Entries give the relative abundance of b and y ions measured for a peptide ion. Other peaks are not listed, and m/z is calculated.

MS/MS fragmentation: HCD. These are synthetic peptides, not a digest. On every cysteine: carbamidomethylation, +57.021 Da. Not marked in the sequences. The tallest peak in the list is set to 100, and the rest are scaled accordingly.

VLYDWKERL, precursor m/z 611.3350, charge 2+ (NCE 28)
  132.102=3 [y1]
  213.160=36 [b2]
  288.203=7 [y2]
  366.214=13 [y5^2]
  376.223=2 [b3]
  417.246=11 [y3]
  423.727=8 [y6^2]
  491.250=6 [b4]
  505.259=79 [y7^2]
  545.341=18 [y4]
  561.801=49 [y8^2]
  677.329=1 [b5]
  731.420=35 [y5]
  846.447=49 [y6]
  934.467=1 [b7]
  1009.510=100 [y7]
  1122.594=10 [y8]

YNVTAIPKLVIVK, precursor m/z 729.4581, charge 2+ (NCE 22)
  147.113=22 [y1]
  246.181=21 [y2]
  278.114=70 [b2]
  359.265=9 [y3]
  377.182=36 [b3]
  458.334=3 [y4]
  478.230=13 [b4]
  541.371=26 [y10^2]
  549.267=23 [b5]
  571.418=2 [y5]
  590.905=46 [y11^2]
  606.871=5 [b11^2]
  647.926=21 [y12^2]
  656.405=3 [b12^2]
  662.351=33 [b6]
  796.565=100 [y7]
  909.650=32 [y8]
  980.687=33 [y9]
  1000.583=4 [b9]
  1081.734=55 [y10]
  1099.651=9 [b10]
  1180.803=16 [y11]
  1212.735=14 [b11]
  1311.803=9 [b12]

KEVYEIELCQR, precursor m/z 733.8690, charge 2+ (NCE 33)
  175.119=13 [y1]
  258.145=21 [b2]
  303.178=6 [y2]
  357.213=31 [b3]
  409.713=1 [y6^2]
  463.208=15 [y3]
  520.277=10 [b4]
  555.766=1 [y8^2]
  576.292=32 [y4]
  649.319=11 [b5]
  705.335=49 [y5]
  762.403=7 [b6]
  818.419=60 [y6]
  891.446=5 [b7]
  947.461=62 [y7]
  1004.530=3 [b8]
  1110.525=100 [y8]
  1164.561=1 [b9]
  1209.593=74 [y9]
  1292.619=1 [b10]
  1338.636=44 [y10]

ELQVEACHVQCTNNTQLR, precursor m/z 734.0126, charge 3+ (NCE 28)
  175.119=8 [y1]
  243.134=15 [b2]
  288.203=6 [y2]
  371.193=27 [b3]
  416.262=3 [y3]
  470.261=3 [b4]
  503.740=2 [y8^2]
  517.309=9 [y4]
  567.770=3 [y9^2]
  631.352=10 [y5]
  670.341=2 [b6]
  685.833=22 [y11^2]
  745.395=15 [y6]
  765.849=25 [y12^2]
  801.367=59 [y13^2]
  846.443=16 [y7]
  865.888=98 [y14^2]
  915.423=100 [y15^2]
  979.452=33 [y16^2]
  1006.473=19 [y8]
  1134.532=26 [y9]
  1233.600=9 [y10]
  1370.659=3 [y11]

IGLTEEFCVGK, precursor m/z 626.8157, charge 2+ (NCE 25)
  147.113=4 [y1]
  171.113=25 [b2]
  204.134=28 [y2]
  284.197=23 [b3]
  303.203=9 [y3]
  385.245=13 [b4]
  434.697=1 [y7^2]
  463.233=14 [y4]
  485.221=10 [y8^2]
  514.287=5 [b5]
  541.763=23 [y9^2]
  570.274=3 [y10^2]
  610.302=25 [y5]
  643.330=4 [b6]
  739.344=34 [y6]
  790.398=3 [b7]
  868.387=58 [y7]
  950.429=2 [b8]
  969.435=100 [y8]
  1049.497=4 [b9]
  1082.519=15 [y9]
  1106.519=1 [b10]
  1139.540=53 [y10]

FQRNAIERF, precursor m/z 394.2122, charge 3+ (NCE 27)
  166.086=7 [y1]
  216.621=1 [b3^2]
  226.119=1 [y3^2]
  273.643=4 [b4^2]
  276.134=2 [b2]
  282.661=2 [y4^2]
  309.161=7 [b5^2]
  318.179=1 [y5^2]
  322.187=8 [y2]
  432.235=3 [b3]
  451.230=62 [y3]
  453.251=33 [y7^2]
  508.275=9 [b8^2]
  517.281=100 [y8^2]
  546.278=11 [b4]
  564.314=26 [y4]
  617.315=23 [b5]
  635.351=5 [y5]
  749.394=3 [y6]

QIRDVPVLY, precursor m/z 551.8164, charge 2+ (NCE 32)
  182.081=34 [y1]
  295.165=27 [y2]
  306.677=6 [b5^2]
  355.203=34 [b6^2]
  404.737=2 [b7^2]
  461.279=2 [b8^2]
  491.286=2 [y4]
  513.278=7 [b4]
  612.346=33 [b5]
  709.399=2 [b6]
  808.468=100 [b7]
  921.552=26 [b8]

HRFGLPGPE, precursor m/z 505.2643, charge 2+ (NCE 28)
  148.060=1 [y1]
  245.113=82 [y2]
  294.167=12 [b2]
  302.135=17 [y3]
  306.174=6 [b5^2]
  354.701=10 [b6^2]
  383.211=15 [b7^2]
  399.187=82 [y4]
  431.738=6 [b8^2]
  441.236=2 [b3]
  498.257=4 [b4]
  512.271=2 [y5]
  611.341=100 [b5]
  708.394=4 [b6]
  716.361=3 [y7]
  765.415=58 [b7]
  872.462=5 [y8]

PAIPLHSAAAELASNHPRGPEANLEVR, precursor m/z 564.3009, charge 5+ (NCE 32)
  169.097=100 [b2]
  175.119=46 [y1]
  274.187=48 [y2]
  282.181=42 [b3]
  315.192=24 [b6^2]
  351.201=12 [y6^2]
  358.708=9 [b7^2]
  379.234=15 [b4]
  403.230=19 [y3]
  429.745=8 [b9^2]
  458.913=7 [y12^3]
  492.318=18 [b5]
  516.314=7 [y4]
  529.785=26 [b11^2]
  549.617=12 [y15^3]
  570.810=8 [y10^2]
  586.327=17 [b12^2]
  587.311=19 [y16^3]
  619.336=95 [y11^2]
  630.326=28 [y17^3]
  663.354=17 [b20^3]
  665.362=12 [b14^2]
  687.865=34 [y12^2]
  701.363=24 [y20^3]
  706.368=16 [b21^3]
  722.383=11 [b15^2]
  730.373=20 [y21^3]
  744.887=18 [y13^2]
  776.060=11 [y22^3]
  788.403=49 [y14^2]
  823.922=50 [y15^2]
  880.464=25 [y16^2]
  944.985=12 [y17^2]
  946.000=15 [b19^2]
  980.503=13 [y18^2]
  1016.022=12 [y19^2]

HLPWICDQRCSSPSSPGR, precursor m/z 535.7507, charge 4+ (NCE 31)
  165.100=10 [y3^2]
  175.119=11 [y1]
  208.616=1 [y4^2]
  232.140=5 [y2]
  251.150=100 [b2]
  267.645=8 [b4^2]
  300.659=44 [y6^2]
  324.187=2 [b5^2]
  329.193=41 [y3]
  404.202=2 [b6^2]
  416.225=31 [y4]
  503.257=46 [y5]
  514.231=1 [b12^3]
  534.282=57 [b4]
  545.757=4 [y10^2]
  600.310=85 [y6]
  609.786=26 [y11^2]
  630.618=2 [y16^3]
  647.366=20 [b5]
  667.299=15 [y12^2]
  668.312=5 [y17^3]
  683.811=1 [b10^2]
  687.342=4 [y7]
  727.327=6 [b11^2]
  747.315=48 [y13^2]
  770.843=14 [b12^2]
  774.374=1 [y8]
  803.857=4 [y14^2]
  922.424=3 [b7]

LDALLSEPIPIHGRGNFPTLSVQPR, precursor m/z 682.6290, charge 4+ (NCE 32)
  175.119=6 [y1]
  229.118=14 [b2]
  272.172=100 [y2]
  300.155=20 [b3]
  400.230=1 [y3]
  413.239=5 [b4]
  449.261=2 [y8^2]
  499.299=1 [y4]
  522.615=1 [y14^3]
  526.324=1 [b5]
  592.660=10 [y16^3]
  608.328=2 [y11^2]
  662.706=4 [y18^3]
  686.378=1 [y12^2]
  699.415=1 [y6]
  714.889=3 [y13^2]
  734.731=2 [y20^3]
  742.398=1 [b7]
  772.425=3 [y21^3]
  783.418=5 [y14^2]
  800.462=1 [y7]
  810.120=1 [y22^3]
  839.960=1 [y15^2]
  888.487=31 [y16^2]
  897.515=3 [y8]
  945.029=2 [y17^2]
  993.555=16 [y18^2]
  1058.077=2 [y19^2]
  1101.593=4 [y20^2]
  1158.135=1 [y21^2]
  1158.627=1 [y10]

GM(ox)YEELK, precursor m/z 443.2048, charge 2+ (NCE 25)
  147.113=9 [y1]
  205.064=22 [b2]
  260.197=16 [y2]
  341.176=1 [y5^2]
  368.127=3 [b3]
  389.239=7 [y3]
  414.694=11 [y6^2]
  497.170=1 [b4]
  518.282=13 [y4]
  626.213=1 [b5]
  681.345=100 [y5]
  739.297=1 [b6]
  828.381=1 [y6]

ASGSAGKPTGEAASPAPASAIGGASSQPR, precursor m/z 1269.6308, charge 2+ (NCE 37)
  175.119=5 [y1]
  216.098=8 [b3]
  272.172=16 [y2]
  303.130=17 [b4]
  374.167=14 [b5]
  431.188=7 [b6]
  487.262=7 [y4]
  559.283=17 [b7]
  656.336=8 [b8]
  702.353=9 [y7]
  727.373=6 [y16^2]
  759.374=40 [y8]
  872.458=20 [y9]
  943.496=16 [y10]
  1014.485=7 [b12]
  1030.528=20 [y11]
  1172.554=11 [b14]
  1198.617=63 [y13]
  1269.655=41 [y14]
  1366.707=100 [y15]
  1453.739=36 [y16]
  1524.776=24 [y17]
  1595.814=24 [y18]
  1781.878=13 [y20]
  1979.978=57 [y22]

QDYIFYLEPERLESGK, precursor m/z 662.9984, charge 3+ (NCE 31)
  147.113=7 [y1]
  204.134=7 [y2]
  244.093=17 [b2]
  291.166=15 [y3]
  345.201=1 [y6^2]
  407.156=16 [b3]
  420.209=2 [y4]
  458.248=32 [y8^2]
  520.240=3 [b4]
  522.770=13 [y9^2]
  533.293=2 [y5]
  579.312=27 [y10^2]
  660.843=60 [y11^2]
  667.309=1 [b5]
  689.394=3 [y6]
  734.378=100 [y12^2]
  790.920=20 [y13^2]
  818.437=1 [y7]
  830.372=2 [b6]
  872.451=17 [y14^2]
  915.489=64 [y8]
  920.941=3 [b15^2]
  929.965=8 [y15^2]
  1044.532=23 [y9]
  1157.616=16 [y10]
  1320.679=5 [y11]
  1467.748=3 [y12]